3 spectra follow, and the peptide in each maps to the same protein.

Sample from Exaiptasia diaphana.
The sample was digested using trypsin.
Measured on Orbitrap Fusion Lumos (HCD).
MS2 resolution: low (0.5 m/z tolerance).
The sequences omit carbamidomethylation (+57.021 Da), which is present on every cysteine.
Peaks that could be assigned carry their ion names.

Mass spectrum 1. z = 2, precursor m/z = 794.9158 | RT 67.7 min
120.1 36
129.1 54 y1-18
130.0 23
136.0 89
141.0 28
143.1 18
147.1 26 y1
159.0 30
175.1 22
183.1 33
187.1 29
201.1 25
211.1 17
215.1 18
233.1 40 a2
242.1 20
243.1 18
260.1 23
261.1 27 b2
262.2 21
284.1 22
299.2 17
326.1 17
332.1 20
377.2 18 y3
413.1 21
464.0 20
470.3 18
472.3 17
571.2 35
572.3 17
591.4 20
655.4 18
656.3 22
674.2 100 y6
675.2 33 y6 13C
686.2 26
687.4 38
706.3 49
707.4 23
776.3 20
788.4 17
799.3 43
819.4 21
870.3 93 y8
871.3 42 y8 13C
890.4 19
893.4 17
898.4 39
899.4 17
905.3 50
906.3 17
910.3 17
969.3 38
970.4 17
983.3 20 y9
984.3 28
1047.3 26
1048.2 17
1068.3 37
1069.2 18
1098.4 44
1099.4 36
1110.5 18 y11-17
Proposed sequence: FLSNGSIPVPSIDDK
Certainty: 99%

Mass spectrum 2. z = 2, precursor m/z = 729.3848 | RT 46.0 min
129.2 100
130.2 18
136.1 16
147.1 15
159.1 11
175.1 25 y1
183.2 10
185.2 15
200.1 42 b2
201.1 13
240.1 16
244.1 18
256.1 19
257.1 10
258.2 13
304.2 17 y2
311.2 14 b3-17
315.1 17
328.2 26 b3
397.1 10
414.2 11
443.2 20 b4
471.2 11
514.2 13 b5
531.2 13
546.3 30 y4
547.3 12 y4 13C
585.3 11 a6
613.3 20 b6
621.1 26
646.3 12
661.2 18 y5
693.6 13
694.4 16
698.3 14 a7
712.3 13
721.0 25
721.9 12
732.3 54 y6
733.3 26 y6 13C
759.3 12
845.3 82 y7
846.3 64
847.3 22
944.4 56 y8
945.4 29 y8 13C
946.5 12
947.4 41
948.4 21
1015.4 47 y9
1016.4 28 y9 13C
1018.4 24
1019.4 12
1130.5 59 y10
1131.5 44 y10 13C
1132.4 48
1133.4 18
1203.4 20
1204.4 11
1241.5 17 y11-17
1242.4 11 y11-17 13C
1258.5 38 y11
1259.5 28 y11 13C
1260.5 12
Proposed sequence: AKQDAVIADLEER
Certainty: 99%

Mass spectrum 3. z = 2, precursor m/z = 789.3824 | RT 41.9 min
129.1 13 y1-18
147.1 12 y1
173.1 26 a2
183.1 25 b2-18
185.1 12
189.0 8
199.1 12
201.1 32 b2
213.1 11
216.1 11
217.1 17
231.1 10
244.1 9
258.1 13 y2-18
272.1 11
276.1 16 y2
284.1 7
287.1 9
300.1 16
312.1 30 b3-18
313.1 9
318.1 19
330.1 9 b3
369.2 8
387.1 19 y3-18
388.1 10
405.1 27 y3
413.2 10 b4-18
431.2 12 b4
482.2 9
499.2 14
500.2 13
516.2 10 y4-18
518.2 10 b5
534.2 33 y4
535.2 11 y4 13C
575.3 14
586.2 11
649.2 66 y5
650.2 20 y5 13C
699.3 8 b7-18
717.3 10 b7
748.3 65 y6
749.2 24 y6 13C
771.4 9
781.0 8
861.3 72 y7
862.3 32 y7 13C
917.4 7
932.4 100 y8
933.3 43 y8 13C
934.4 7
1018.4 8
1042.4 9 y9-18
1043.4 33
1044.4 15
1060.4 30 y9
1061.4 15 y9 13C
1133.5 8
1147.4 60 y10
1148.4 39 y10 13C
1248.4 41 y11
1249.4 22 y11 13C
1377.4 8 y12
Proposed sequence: LSETSQALVDEEEK
Certainty: 99%

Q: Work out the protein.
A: Uncharacterized protein (A0A913XA20).